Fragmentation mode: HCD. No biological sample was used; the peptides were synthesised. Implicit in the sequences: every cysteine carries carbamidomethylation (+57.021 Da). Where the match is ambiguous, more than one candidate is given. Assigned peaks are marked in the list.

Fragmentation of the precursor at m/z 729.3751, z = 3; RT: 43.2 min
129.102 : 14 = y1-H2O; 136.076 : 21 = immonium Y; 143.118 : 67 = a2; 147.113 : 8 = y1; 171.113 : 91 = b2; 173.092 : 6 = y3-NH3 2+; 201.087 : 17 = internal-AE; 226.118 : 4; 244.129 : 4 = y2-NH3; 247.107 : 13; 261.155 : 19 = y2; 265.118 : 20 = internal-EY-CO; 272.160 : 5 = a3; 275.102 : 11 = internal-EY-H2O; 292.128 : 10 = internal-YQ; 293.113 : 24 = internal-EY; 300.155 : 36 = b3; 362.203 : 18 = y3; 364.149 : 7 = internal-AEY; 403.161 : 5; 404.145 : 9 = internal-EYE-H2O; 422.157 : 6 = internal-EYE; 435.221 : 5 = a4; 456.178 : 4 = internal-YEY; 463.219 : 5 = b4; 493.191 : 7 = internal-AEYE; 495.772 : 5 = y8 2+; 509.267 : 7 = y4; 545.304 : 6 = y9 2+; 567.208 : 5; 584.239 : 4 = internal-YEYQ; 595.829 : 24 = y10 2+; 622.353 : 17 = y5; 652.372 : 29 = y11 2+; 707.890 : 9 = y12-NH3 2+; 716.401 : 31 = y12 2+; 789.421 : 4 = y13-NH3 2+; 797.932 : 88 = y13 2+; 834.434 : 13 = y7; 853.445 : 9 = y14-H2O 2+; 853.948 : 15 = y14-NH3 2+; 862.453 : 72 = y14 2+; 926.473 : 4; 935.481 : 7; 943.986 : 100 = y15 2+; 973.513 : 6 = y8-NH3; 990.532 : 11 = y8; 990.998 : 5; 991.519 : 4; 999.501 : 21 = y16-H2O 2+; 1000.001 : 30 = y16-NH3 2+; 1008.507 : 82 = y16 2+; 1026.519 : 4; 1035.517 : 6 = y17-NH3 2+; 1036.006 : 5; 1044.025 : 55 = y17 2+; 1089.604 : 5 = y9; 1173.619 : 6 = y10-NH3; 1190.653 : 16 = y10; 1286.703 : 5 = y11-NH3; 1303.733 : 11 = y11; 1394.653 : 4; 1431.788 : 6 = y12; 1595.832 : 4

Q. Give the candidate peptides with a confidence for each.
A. VAEYEYQLTVRPDLFTNK
ID confidence: 99%

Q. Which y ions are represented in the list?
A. y1, y2, y3, y4, y5, y7, y8, y9, y10, y11, y12, y13, y14, y15, y16 and y17.

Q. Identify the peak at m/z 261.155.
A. The m/z 261.155 peak is y2, meaning the last 2 residues (NK), charge 1+.

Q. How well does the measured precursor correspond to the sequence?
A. Taking 729.3758 as the calculated m/z, the error equals -0.9 ppm.

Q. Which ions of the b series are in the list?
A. b2, b3 and b4.